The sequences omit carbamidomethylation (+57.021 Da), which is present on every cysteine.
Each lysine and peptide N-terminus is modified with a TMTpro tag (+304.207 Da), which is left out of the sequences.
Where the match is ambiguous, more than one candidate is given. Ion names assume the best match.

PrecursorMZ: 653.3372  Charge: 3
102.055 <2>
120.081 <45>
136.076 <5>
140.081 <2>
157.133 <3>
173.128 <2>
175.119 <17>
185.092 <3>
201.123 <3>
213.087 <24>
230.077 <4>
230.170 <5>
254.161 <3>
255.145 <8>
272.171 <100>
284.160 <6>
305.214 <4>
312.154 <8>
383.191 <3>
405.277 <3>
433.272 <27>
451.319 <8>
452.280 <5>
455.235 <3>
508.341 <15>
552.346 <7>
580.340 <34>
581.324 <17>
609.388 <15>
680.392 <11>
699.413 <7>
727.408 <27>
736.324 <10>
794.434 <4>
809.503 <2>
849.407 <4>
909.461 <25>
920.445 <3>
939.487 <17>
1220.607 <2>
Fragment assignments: 272.171 y2 | 120.081 immonium F | 580.340 b2 | 433.272 b1 | 727.408 b3 | 213.087 internal PD | 939.487 b5 | 175.119 y1 | 736.324 y6 | 255.145 y2-NH3 | 312.154 internal PDV | 699.413 a3 | 552.346 a2 | 136.076 immonium Y | 305.214 intact tag | 849.407 y7 | 920.445 y8 | 383.191 internal PDVA | 405.277 a1 | 185.092 internal PD-CO | 254.161 y2-H2O | 102.055 immonium E
Best hit: QFFPDVAIGYEDPR
How sure: near certain, 99%
Modifications: only the fixed ones
Formula: C85[13C]7H133N19[15N]2O26
Bonds covered: 9 of 13
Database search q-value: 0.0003
Observed mass: 1956.990 Da
Residues whose order the peaks leave open: P4-D5, G9-D12

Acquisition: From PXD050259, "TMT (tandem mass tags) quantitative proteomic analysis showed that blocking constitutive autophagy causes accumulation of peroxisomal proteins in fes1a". The sample was sourced from Arabidopsis thaliana. Sample details: material: seedlings; medium: MS solid medium. Cleavage enzyme: trypsin. Fragmentation was carried out by HCD, with Q Exactive HF as the instrument.